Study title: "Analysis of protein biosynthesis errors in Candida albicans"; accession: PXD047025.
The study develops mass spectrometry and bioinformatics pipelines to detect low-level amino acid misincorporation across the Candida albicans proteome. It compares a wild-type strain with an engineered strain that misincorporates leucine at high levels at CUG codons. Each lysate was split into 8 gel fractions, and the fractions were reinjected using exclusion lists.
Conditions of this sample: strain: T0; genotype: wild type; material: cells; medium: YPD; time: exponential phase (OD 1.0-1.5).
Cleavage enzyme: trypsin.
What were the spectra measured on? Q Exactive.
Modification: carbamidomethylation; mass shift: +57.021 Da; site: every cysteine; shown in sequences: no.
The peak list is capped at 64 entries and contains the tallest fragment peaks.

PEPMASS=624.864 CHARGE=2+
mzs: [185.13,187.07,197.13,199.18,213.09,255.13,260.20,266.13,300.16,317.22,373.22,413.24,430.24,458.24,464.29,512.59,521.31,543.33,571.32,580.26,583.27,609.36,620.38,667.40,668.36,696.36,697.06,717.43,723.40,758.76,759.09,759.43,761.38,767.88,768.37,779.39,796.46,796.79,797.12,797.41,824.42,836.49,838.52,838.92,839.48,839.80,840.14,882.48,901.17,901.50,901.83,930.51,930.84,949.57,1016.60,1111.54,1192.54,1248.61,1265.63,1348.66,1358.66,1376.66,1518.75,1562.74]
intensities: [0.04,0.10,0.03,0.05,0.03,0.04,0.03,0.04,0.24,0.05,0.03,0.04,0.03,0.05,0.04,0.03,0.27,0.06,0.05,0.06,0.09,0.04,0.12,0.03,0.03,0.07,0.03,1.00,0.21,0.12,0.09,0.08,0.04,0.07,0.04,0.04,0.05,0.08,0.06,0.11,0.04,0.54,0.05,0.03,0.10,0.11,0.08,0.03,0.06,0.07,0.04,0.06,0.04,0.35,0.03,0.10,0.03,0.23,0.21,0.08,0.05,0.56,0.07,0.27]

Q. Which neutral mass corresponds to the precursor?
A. A neutral mass of 1247.713 Da follows from (m/z − 1.00728) × 2.

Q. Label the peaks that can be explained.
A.
* 260.20 = y2
* 609.36 = y5
* 723.40 = y6
* 836.49 = y7
* 949.57 = y8
* 187.07 = b2
* 300.16 = b3
* 413.24 = b4

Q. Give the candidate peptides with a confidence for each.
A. DALILNTTFLK (0.99)

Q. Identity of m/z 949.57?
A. The ion observed at m/z 949.57 is y8. It represents the last 8 residues (ILNTTFLK), charge 1+.

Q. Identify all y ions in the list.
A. y2, y5, y6, y7 and y8.